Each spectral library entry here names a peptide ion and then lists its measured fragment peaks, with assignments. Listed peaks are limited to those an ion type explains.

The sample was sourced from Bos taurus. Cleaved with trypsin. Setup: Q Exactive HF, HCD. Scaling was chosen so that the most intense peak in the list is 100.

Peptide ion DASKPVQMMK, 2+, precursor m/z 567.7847
129.102/100 [y1-H2O]
733.370/89 [y6]
187.071/60 [b2]
159.077/42 [a2]
147.113/40 [y1]
559.269/19 [precursor-NH3++]
325.186/19 [internal PVQ]
130.085/19 [y1-NH3]
948.502/14 [y8]
537.251/13 [y4]
726.379/12 [b7]
456.230/11 [internal PVQM]
274.104/11 [b3]
278.153/10 [y2]
P(correct): 99%